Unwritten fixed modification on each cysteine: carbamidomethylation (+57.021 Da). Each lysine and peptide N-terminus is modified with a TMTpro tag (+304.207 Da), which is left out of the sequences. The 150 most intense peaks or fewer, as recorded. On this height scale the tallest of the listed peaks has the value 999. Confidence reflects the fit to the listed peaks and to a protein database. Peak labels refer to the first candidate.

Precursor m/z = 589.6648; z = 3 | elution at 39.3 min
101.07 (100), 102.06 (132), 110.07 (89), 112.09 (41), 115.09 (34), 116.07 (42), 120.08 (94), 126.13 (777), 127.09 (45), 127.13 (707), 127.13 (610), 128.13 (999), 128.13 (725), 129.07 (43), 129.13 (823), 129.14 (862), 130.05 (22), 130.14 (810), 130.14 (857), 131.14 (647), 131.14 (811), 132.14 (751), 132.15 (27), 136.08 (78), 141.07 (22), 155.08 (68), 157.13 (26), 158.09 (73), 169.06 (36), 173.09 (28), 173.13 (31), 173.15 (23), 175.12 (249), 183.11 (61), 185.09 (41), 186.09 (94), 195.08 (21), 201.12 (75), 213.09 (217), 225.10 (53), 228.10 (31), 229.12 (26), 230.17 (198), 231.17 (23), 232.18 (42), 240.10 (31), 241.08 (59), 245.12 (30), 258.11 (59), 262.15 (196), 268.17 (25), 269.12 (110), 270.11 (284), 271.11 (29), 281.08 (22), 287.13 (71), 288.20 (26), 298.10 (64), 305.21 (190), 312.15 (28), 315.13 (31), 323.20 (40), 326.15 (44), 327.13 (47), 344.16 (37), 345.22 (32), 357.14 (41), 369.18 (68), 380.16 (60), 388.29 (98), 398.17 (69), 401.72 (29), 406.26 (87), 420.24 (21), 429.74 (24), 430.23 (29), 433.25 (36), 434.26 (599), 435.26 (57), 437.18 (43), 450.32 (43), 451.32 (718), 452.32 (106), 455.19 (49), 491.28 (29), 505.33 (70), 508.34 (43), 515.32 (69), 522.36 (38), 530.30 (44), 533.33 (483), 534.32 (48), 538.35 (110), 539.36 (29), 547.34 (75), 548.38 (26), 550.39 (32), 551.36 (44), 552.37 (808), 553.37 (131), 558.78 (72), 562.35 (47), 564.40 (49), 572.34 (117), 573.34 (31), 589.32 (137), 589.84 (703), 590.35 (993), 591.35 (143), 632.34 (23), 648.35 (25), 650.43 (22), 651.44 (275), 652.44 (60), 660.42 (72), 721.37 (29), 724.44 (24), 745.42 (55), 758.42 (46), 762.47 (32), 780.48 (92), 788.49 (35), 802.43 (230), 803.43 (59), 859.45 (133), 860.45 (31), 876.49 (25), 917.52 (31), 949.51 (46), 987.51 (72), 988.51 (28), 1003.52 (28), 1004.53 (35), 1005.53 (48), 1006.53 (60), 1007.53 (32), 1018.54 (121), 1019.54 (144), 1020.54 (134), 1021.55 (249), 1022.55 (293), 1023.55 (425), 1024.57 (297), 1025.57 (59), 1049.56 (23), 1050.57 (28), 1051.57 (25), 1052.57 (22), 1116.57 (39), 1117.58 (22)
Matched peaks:
| m/z | ion |
|---|---|
| 101.07 | imm Q |
| 102.06 | imm E |
| 126.13 | reporter ion |
| 127.13 | reporter ion |
| 127.13 | reporter ion |
| 128.13 | reporter ion |
| 128.13 | reporter ion |
| 129.13 | reporter ion |
| 129.14 | reporter ion |
| 130.14 | reporter ion |
| 130.14 | reporter ion |
| 131.14 | reporter ion |
| 131.14 | reporter ion |
| 132.14 | reporter ion |
| 132.15 | reporter ion |
| 270.11 | internal-GPD |
| 271.11 | internal-GPD isotope |
| 305.21 | cleaved tag |
| 315.13 | internal-GQE |
| 327.13 | internal-GPDG |
| 369.18 | internal-VGPD |
| 398.17 | internal-PDGQ |
| 406.26 | a1 |
| 434.26 | b1 |
| 435.26 | b1 isotope |
| 451.32 | y1 |
| 452.32 | y1 isotope |
| 505.33 | a2 |
| 515.32 | b2-H2O |
| 533.33 | b2 |
| 552.37 | y2 |
| 553.37 | y2 isotope |
| 562.35 | a3 |
| 572.34 | b3-H2O |
| 573.34 | b3-H2O isotope |
| 651.44 | y3 |
| 652.44 | y3 isotope |
| 762.47 | y4-H2O |
| 780.48 | y4 |
| 802.43 | b5 |
| 803.43 | b5 isotope |
| 859.45 | b6 |
| 860.45 | b6 isotope |
| 987.51 | b7 |
| 988.51 | b7 isotope |
Leading candidate: EVGPDGQEVTK
Confidence: near certain, 99%
Lower-ranked matches: none
PTMs: only the fixed ones
Chemical formula: C64[13C]14H129N15[15N]4O26
Error: +1.0 ppm
Bond coverage: 8 of 10
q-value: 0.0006
Protein match: Eukaryotic translation initiation factor 2 subunit alpha homolog (At2g40290, Q9SIZ2)
Residues the ladder does not order: G3-D5

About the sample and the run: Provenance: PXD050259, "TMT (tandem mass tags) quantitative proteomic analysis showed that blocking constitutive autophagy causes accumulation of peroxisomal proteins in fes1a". Sample species: Arabidopsis thaliana. Recorded for this sample: material: seedlings; medium: MS solid medium. Peptides were generated by digestion with trypsin. Fragmentation by HCD; spectra measured on Q Exactive HF.